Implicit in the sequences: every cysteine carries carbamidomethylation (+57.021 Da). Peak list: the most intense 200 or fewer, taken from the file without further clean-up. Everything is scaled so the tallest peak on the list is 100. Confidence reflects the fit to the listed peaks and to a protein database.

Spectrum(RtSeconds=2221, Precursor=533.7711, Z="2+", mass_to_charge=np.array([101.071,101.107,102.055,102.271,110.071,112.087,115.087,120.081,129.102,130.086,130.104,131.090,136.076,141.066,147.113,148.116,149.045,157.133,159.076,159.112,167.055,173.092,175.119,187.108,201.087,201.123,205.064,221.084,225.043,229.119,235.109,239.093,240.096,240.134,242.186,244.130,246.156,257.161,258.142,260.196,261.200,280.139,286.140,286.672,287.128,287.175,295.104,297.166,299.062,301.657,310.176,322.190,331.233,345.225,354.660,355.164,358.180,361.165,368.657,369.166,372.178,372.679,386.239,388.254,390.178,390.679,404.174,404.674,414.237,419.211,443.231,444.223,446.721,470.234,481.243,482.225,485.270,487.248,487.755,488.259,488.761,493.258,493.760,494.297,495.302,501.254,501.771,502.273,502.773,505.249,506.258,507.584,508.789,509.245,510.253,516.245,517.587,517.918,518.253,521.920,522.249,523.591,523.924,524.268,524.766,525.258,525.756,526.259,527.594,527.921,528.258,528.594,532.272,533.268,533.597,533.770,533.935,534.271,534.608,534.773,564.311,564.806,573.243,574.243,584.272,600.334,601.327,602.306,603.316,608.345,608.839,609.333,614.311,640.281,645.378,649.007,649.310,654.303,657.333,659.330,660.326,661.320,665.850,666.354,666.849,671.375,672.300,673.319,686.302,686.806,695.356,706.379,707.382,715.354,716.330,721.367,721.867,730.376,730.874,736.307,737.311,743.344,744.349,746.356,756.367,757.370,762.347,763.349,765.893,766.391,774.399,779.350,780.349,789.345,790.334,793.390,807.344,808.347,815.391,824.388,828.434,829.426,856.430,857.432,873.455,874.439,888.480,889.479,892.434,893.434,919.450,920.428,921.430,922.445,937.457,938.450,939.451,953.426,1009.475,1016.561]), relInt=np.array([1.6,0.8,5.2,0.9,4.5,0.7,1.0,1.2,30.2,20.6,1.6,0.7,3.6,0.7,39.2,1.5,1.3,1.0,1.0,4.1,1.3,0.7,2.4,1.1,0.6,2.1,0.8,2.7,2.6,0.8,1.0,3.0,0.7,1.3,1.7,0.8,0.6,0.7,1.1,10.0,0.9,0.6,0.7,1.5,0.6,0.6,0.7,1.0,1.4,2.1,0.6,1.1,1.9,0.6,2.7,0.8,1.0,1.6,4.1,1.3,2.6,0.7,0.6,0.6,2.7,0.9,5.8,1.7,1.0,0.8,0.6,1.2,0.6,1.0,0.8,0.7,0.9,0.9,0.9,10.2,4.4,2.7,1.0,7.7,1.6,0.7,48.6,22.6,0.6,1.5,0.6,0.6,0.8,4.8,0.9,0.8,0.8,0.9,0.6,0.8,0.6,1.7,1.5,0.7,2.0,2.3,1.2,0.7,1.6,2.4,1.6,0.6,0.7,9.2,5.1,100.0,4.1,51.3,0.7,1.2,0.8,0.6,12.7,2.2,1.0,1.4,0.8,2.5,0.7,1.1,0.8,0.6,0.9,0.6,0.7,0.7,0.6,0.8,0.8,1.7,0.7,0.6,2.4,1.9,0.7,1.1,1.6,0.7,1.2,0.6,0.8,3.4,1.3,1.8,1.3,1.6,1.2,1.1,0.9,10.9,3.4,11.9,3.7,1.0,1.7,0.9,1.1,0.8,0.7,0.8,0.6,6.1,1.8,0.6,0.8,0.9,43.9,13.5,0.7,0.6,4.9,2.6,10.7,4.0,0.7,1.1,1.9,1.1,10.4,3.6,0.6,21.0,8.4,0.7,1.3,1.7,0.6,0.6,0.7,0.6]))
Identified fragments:
| m/z | ion |
|---|---|
| 101.11 | Imm-K |
| 112.09 | Imm-R-NH3 |
| 129.10 | y1-H2O |
| 130.09 | y1-NH3 |
| 130.10 | y1-H2O M+1 |
| 131.09 | y1-NH3 M+1 |
| 136.08 | Imm-Y |
| 141.07 | b2-CH4SO |
| 147.11 | y1 |
| 148.12 | y1 M+1 |
| 205.06 | b2 |
| 235.11 | internal YA |
| 242.19 | y2-H2O |
| 260.20 | y2 |
| 261.20 | y2 M+1 |
| 287.13 | b5 2+ |
| 297.17 | b3-CH4SO |
| 331.23 | y3 |
| 361.17 | b3 |
| 368.66 | b6 2+ |
| 404.17 | b7 2+ |
| 404.67 | b7 2+ M+1 |
| 494.30 | y4 |
| 495.30 | y4 M+1 |
| 501.77 | precursor-CH4SO 2+ |
| 502.27 | precursor-CH4SO 2+ M+1 |
| 502.77 | precursor-CH4SO 2+ M+2 |
| 509.25 | b5-CH4SO |
| 510.25 | b5-CH4SO M+1 |
| 524.77 | precursor-H2O 2+ |
| 525.26 | precursor-NH3 2+ |
| 525.76 | precursor-NH3 2+ M+1 |
| 526.26 | precursor-NH3 2+ M+2 |
| 533.77 | precursor 2+ |
| 534.27 | precursor 2+ M+1 |
| 534.77 | precursor 2+ M+2 |
| 573.24 | b5 |
| 574.24 | b5 M+1 |
| 706.38 | y6 |
| 707.38 | y6 M+1 |
| 736.31 | b6 |
| 737.31 | b6 M+1 |
| 743.34 | b7-CH4SO |
| 744.35 | b7-CH4SO M+1 |
| 779.35 | a7 |
| 780.35 | a7 M+1 |
| 807.34 | b7 |
| 808.35 | b7 M+1 |
| 856.43 | b8-CH4SO |
| 857.43 | b8-CH4SO M+1 |
| 892.43 | a8 |
| 893.43 | a8 M+1 |
| 920.43 | b8 |
| 921.43 | b8 M+1 |
Plausible peptides:
- M[Oxidation]GRPDYAIK [high]
Chemical formula: C46H75N13O14S | Monoisotopic mass: 1065.5277 Da | Intensity explained: 73% | Neutral mass: 1065.528 Da | Order taken from the database: M1-G2, P4-D5

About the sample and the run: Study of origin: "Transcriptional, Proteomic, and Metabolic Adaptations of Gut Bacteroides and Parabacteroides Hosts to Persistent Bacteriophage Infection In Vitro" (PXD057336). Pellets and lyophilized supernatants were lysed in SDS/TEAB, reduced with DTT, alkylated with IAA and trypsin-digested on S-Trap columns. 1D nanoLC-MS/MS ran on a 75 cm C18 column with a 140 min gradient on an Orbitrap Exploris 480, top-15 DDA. For digestion, trypsin was used. The spectra come from Orbitrap Exploris 480, and fragmentation was by HCD.